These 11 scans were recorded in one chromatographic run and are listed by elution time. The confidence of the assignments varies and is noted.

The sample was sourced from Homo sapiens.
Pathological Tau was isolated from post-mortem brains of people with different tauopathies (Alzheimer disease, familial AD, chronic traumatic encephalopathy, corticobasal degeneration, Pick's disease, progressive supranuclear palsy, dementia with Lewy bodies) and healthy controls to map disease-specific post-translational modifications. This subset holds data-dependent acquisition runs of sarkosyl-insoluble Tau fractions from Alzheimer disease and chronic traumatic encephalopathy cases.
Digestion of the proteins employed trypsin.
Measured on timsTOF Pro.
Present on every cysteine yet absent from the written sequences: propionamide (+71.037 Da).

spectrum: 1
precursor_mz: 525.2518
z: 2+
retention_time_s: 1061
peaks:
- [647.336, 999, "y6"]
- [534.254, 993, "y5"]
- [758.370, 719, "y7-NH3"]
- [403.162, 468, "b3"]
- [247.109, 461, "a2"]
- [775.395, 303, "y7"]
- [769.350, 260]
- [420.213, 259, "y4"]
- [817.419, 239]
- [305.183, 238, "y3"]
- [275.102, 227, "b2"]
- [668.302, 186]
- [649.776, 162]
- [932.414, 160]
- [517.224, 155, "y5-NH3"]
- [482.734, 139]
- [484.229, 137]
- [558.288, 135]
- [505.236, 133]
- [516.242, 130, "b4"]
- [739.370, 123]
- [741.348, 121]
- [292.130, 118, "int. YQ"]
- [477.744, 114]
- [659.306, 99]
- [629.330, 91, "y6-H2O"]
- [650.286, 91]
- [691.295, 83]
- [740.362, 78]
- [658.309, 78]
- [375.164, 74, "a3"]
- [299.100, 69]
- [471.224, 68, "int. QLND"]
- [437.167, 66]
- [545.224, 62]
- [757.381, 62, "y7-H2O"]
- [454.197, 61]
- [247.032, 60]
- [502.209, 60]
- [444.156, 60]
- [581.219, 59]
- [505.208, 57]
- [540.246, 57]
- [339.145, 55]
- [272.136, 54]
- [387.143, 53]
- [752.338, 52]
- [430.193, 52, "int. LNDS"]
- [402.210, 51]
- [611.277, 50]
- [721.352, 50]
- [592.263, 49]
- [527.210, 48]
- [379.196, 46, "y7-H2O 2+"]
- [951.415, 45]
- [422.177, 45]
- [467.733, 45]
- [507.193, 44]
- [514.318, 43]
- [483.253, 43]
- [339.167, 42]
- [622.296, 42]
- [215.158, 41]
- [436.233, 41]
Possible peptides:
#1 [-18.0106]-EYQLNDSAK (medium)
Observed mass: 1048.489 Da

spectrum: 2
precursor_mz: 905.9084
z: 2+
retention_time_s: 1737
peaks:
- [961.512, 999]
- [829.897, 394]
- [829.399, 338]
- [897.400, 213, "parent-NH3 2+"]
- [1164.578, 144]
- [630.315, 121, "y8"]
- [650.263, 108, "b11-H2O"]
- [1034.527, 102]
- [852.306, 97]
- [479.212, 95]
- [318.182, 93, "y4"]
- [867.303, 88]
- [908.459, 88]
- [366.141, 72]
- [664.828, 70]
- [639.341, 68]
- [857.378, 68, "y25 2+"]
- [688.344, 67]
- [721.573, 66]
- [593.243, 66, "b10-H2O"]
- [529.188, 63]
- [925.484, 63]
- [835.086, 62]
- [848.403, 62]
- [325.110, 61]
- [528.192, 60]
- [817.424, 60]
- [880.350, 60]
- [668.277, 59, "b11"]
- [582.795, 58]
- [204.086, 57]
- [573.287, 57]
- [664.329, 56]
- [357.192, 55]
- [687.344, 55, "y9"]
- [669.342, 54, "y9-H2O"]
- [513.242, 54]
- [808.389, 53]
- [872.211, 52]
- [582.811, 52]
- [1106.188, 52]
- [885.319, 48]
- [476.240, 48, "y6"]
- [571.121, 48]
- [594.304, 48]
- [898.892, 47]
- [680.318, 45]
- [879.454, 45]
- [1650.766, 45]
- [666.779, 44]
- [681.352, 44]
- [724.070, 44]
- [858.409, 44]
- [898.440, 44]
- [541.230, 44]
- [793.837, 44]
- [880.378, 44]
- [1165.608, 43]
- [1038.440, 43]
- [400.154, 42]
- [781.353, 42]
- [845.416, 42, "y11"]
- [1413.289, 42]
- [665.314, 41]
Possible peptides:
#1 PGGGGGGGGGGPGGSASGPGGTGGGK (fairly high)
Share of listed intensity explained: 17%; Species: Homo sapiens; Observed mass: 1809.802 Da; Specificity: one end was not made by the enzyme

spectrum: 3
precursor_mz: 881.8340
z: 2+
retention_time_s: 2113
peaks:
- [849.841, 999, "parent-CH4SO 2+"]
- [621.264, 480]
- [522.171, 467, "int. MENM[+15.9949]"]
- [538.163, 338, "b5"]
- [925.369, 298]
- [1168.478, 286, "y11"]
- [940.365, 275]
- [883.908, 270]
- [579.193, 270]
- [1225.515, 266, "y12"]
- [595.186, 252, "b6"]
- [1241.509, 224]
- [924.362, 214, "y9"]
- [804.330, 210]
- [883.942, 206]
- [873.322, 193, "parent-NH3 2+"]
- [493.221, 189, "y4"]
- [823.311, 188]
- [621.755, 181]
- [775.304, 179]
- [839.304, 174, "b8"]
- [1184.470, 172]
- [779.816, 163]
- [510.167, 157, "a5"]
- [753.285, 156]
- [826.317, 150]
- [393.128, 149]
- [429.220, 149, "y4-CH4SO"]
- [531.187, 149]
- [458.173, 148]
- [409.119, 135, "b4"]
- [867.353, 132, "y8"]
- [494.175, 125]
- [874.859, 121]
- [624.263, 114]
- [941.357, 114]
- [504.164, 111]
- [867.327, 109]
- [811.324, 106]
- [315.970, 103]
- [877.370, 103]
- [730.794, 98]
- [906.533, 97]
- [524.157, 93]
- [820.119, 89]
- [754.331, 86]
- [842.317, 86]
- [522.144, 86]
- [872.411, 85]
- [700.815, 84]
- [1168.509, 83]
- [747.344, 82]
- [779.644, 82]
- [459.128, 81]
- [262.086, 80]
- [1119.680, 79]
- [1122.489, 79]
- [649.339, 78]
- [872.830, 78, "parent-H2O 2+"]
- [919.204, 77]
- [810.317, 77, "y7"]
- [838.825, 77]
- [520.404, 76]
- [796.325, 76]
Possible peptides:
#1 MGGM[+31.9898]EGPFGGGMENM[+15.9949]GR (very low)
#2 M[+31.9898]GGMEGPFGGGMENM[+15.9949]GR (very low)
The doubt is over which residue is modified.
Observed mass: 1761.653 Da

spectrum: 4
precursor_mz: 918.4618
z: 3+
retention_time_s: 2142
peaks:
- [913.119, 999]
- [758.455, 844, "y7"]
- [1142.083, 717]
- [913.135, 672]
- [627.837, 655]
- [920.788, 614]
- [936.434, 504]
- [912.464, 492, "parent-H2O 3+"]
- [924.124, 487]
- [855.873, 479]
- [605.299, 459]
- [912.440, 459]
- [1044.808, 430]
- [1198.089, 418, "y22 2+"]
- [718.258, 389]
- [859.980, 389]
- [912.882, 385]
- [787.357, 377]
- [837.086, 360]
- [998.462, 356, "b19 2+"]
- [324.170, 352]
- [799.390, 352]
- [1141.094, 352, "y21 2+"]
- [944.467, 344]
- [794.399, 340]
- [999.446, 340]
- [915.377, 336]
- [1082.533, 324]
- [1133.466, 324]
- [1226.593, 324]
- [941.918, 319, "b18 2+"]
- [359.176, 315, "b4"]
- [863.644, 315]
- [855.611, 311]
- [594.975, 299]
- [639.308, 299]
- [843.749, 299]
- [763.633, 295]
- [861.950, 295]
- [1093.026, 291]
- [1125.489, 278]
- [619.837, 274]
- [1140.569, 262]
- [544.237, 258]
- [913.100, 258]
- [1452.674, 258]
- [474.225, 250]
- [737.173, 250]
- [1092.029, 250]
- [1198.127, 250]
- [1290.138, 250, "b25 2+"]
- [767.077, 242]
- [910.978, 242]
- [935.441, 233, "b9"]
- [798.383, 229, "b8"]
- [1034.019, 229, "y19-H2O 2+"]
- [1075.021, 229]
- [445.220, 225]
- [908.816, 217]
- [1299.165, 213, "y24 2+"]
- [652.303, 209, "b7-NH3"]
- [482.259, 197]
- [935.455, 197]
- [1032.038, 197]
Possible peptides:
#1 GVAMNPVEHP[+15.9949]FGGGNHQHIGKPSTIR (very low)
#2 GVAMNPVEHPFGGGNH[+15.9949]QHIGKPSTIR (very low)
#3 GVAMNPVEHPFGGGNHQH[+15.9949]IGKPSTIR (very low)
The doubt is over which residue is modified.
Observed mass: 2752.364 Da

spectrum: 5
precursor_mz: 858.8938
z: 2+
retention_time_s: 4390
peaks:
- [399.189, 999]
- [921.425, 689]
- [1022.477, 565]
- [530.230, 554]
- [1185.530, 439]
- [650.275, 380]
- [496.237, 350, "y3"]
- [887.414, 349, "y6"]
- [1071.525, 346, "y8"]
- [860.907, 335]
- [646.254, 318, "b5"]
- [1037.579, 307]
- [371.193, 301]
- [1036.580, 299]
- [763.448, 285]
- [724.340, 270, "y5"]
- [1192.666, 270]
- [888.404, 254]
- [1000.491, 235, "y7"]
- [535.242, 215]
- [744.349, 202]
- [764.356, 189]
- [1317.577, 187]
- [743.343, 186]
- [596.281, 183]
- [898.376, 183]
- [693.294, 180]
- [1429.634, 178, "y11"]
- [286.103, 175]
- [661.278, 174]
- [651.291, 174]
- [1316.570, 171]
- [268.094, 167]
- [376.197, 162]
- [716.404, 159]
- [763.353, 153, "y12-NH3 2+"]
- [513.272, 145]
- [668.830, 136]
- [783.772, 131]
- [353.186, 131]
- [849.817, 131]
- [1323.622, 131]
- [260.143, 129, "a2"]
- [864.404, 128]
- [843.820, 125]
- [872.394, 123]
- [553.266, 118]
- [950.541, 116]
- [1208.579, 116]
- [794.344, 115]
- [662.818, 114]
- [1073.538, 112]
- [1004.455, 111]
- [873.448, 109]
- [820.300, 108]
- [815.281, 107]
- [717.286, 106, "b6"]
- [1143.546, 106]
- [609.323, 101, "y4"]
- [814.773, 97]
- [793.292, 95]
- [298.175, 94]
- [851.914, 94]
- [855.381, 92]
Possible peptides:
#1 CIDNEALYDICFR (high)
Share of listed intensity explained: 18%; Observed mass: 1715.773 Da; Specificity: one end was not made by the enzyme

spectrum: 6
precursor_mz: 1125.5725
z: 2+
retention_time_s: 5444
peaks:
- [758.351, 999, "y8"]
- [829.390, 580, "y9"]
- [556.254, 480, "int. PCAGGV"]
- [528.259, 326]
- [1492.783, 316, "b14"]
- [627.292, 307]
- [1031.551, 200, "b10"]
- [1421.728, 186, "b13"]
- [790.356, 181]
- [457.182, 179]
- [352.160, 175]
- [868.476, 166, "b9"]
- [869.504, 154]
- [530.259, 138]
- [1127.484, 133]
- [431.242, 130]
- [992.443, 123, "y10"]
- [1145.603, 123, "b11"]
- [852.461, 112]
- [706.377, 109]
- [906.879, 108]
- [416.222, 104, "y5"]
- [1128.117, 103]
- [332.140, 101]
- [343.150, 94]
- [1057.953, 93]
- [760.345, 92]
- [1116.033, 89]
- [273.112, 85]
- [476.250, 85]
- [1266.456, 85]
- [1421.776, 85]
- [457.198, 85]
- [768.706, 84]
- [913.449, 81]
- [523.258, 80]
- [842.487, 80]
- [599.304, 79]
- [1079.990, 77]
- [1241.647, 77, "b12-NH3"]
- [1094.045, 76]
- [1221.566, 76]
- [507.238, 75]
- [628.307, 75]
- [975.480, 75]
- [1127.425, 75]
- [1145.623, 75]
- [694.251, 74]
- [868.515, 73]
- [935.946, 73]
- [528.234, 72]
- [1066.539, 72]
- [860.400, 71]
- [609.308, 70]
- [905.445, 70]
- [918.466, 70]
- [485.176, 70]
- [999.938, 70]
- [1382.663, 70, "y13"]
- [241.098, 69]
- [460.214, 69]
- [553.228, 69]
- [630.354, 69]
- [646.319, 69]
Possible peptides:
#1 IVGNSGLNIYNLYAPCAGGVPS (fairly high)
Share of listed intensity explained: 40%; Species: Homo sapiens; Observed mass: 2249.130 Da; Specificity: one end was not made by the enzyme

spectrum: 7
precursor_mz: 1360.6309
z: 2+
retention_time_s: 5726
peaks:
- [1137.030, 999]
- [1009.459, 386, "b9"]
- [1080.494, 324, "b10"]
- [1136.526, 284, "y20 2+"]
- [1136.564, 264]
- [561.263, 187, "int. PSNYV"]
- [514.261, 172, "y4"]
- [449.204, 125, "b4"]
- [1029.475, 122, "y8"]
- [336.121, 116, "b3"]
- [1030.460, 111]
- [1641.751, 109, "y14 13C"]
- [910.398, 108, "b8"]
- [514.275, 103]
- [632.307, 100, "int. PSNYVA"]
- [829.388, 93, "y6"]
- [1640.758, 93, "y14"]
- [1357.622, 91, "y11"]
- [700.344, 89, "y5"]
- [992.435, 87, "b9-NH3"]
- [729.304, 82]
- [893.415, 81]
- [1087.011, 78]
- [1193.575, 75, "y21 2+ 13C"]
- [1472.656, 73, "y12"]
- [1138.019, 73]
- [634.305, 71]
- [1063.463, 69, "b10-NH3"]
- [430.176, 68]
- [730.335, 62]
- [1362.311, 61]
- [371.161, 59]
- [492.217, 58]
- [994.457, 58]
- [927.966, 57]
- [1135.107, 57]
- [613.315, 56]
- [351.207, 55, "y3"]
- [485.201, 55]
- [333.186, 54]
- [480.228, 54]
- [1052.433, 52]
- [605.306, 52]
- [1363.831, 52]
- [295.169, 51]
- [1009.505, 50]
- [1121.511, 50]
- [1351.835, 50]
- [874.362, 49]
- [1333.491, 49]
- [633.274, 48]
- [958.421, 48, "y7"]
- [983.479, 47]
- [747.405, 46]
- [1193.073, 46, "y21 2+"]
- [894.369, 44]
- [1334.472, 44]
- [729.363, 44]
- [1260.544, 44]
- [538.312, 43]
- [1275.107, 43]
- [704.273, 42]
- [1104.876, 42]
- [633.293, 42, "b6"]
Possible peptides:
#1 N[+0.9840]GYIPSNYVAPADSIQAEEWYFGK (fairly high)
Share of listed intensity explained: 45%; Species: Homo sapiens; Observed mass: 2719.247 Da

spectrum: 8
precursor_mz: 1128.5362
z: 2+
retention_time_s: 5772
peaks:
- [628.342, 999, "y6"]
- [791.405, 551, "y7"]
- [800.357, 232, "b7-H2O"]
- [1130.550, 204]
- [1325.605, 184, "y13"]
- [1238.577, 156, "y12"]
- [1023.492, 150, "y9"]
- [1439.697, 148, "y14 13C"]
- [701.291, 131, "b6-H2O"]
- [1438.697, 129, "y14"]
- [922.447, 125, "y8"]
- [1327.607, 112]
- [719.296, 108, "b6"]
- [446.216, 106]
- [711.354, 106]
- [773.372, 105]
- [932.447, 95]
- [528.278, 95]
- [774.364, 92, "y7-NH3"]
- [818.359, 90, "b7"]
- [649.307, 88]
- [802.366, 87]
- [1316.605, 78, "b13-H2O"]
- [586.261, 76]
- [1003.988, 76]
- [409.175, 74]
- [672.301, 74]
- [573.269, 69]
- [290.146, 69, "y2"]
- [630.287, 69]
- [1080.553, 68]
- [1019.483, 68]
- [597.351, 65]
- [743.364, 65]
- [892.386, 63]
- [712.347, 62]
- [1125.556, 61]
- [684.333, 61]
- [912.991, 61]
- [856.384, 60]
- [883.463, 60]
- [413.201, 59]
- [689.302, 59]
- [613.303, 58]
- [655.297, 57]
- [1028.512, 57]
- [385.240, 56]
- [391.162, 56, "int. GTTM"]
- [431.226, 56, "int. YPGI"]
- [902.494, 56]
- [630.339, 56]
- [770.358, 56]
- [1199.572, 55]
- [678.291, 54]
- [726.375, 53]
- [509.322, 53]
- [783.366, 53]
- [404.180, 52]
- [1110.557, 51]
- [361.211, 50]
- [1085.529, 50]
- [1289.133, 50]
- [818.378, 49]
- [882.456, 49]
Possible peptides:
#1 [+27.9949]-DLYANNVLSGGTTMYPGIADR (very low)
Observed mass: 2255.058 Da

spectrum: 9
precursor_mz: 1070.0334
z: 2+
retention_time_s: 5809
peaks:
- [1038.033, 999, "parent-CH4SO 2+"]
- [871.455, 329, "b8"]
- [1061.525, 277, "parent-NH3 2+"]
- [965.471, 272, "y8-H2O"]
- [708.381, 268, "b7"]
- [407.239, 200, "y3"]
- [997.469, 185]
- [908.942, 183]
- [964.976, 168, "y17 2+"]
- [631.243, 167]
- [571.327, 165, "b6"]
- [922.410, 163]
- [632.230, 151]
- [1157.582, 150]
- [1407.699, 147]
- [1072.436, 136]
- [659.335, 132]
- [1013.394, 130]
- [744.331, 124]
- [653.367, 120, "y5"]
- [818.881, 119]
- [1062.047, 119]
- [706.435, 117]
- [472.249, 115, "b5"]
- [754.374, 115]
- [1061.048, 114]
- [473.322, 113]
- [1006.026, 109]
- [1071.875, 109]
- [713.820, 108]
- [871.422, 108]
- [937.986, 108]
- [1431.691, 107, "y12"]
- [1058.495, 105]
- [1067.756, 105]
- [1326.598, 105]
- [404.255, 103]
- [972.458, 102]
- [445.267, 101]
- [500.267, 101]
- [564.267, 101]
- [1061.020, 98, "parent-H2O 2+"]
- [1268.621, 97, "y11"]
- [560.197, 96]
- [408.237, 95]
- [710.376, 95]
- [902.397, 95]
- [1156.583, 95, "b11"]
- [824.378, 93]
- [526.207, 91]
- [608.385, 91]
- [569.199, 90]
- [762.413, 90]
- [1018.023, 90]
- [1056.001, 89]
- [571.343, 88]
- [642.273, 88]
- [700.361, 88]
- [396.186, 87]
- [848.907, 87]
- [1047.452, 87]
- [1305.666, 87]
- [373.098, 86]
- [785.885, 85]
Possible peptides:
#1 PLGGFVHYGEVTNDFVM[+15.9949]LK (fairly high)
Share of listed intensity explained: 37%; Species: Homo sapiens; Observed mass: 2138.052 Da; Specificity: one end was not made by the enzyme

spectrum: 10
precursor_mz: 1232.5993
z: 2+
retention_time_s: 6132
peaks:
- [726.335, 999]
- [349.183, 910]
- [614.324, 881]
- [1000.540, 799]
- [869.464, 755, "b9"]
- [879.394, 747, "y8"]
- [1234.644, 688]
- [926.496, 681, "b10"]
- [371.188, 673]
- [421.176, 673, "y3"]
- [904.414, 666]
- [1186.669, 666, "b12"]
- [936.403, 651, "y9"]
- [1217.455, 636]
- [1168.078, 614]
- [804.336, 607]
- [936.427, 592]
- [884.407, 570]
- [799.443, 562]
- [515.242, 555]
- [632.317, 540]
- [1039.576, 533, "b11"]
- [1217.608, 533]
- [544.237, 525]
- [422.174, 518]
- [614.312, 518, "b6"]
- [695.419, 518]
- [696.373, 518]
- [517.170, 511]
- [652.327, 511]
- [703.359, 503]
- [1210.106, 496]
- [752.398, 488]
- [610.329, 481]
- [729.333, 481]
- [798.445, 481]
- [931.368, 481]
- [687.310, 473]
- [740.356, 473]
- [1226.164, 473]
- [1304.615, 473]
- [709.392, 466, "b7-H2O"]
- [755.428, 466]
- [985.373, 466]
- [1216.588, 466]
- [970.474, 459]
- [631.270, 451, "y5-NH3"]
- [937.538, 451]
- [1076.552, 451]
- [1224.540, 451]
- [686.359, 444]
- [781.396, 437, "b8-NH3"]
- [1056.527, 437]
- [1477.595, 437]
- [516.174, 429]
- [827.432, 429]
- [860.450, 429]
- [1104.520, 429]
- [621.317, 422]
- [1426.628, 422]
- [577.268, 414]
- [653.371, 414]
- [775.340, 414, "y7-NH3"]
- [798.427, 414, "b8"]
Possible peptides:
#1 NLVSEAIAAGIFNDLGSGSNIDLC (fairly high)
Share of listed intensity explained: 21%; Species: Homo sapiens; Observed mass: 2463.184 Da; Specificity: one end was not made by the enzyme

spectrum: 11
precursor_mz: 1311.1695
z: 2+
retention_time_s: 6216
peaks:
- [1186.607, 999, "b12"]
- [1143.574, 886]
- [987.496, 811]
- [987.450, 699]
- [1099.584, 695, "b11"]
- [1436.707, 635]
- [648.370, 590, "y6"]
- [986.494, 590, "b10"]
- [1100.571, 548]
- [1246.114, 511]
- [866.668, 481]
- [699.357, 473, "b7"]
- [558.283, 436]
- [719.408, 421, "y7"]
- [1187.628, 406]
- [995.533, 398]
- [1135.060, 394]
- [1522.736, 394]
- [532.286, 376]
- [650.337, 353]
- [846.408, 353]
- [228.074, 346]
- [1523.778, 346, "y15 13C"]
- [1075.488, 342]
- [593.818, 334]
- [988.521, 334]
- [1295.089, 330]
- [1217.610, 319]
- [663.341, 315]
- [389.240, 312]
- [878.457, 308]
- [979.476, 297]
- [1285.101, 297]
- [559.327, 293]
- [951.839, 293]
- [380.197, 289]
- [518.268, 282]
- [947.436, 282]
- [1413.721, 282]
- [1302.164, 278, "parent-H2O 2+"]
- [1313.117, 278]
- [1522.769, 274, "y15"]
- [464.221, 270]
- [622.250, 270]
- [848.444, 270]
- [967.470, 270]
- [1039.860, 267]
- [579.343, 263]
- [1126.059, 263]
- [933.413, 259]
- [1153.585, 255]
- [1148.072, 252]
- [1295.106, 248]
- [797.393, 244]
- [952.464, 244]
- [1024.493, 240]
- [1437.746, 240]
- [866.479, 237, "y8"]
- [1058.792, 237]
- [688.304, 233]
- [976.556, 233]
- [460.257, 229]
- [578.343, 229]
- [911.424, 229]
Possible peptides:
#1 LPSGLGCSTVLSPEGSAQFAAQIFGL (fairly high)
Share of listed intensity explained: 21%; Species: Homo sapiens; Observed mass: 2620.324 Da; Specificity: one end was not made by the enzyme